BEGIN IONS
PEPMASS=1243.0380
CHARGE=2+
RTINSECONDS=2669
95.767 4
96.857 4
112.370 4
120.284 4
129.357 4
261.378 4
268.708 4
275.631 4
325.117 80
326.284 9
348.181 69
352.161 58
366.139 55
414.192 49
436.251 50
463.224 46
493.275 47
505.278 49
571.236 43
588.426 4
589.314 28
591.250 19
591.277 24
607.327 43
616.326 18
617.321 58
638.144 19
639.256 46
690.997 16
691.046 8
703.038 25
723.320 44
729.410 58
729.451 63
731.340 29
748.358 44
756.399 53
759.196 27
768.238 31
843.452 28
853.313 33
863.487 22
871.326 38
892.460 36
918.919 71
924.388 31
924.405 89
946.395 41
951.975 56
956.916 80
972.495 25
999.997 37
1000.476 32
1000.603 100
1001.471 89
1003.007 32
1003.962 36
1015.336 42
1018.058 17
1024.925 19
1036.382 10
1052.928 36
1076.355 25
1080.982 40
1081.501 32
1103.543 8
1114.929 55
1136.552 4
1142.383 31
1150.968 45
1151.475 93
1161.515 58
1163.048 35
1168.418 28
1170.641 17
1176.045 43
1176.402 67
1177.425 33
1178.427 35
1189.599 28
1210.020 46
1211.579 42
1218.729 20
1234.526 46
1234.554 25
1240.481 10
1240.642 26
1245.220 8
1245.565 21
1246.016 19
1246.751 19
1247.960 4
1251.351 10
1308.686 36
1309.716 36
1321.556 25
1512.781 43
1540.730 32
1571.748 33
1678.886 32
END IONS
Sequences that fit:
1) ALLSSSGLNEYEEENEEEDAEK [0.60]
Marked peaks:
b7: 616.33
b8: 729.41
b9: 843.45
b10: 972.50
y20++: 1150.97
y20++ M+1: 1151.48
parent-NH3++: 1234.53

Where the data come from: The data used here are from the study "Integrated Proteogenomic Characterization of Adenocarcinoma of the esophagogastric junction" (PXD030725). The sample was taken from Homo sapiens. The sample: material: esophagogastric junction tissue. Proteins were cut into peptides with trypsin. Run on autoflex.